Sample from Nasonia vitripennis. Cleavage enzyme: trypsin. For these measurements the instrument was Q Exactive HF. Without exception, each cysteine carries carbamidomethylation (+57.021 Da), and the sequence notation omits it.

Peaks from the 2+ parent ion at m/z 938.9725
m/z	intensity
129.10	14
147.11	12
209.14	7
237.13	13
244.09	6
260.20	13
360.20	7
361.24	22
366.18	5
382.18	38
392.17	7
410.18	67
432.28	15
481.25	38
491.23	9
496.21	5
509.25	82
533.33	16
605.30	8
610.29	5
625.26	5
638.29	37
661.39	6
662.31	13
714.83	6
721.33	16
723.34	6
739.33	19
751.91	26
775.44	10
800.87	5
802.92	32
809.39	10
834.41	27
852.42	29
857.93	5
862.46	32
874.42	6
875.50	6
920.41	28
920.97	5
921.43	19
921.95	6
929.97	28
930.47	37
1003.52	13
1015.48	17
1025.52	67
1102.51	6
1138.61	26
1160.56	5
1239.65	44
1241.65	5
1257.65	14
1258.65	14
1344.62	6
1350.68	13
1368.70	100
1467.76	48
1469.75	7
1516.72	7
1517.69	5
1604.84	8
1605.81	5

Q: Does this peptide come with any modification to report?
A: No reportable modification.

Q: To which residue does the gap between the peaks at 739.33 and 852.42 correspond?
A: The spacing comes out at 113.09. That corresponds to leucine or isoleucine (L/I), residue mass 113.08.

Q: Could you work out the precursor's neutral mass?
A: A neutral mass of 1875.930 Da follows from (m/z − 1.00728) × 2.

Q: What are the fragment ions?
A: 1368.70 is y12+; 509.25 is b5+; 410.18 is b4+; 1025.52 is y9+; 1467.76 is y13+; 1239.65 is y11+; 382.18 is a4+; 481.25 is a5+; 930.47 is precursor-NH3++; 638.29 is b6+; 802.92 is y14++; 862.46 is y8+; 852.42 is b8+; 929.97 is precursor-H2O++; 834.41 is b8-H2O+; 1138.61 is y10+; 361.24 is y3+; 739.33 is b7+; 1015.48 is b9+; 721.33 is b7-H2O+; 533.33 is y5+; 432.28 is y4+; 129.10 is y1-H2O+; 260.20 is y2+; 237.13 is internal-HV; 1350.68 is y12-H2O+; 147.11 is y1+; 775.44 is y7+; 491.23 is b5-H2O+; 392.17 is b4-H2O+; 209.14 is internal-HV-CO; 1344.62 is b12+; 1102.51 is b10+; 714.83 is b13-NH3++; 661.39 is y6+; 723.34 is b13++; 857.93 is y15-H2O++; 800.87 is b15-NH3++; 610.29 is a6+

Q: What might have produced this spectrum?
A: GSQHVETIYSNQTATLK [0.99]

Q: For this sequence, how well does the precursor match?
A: The deviation from the calculated m/z of 938.9736 is -1.2 ppm.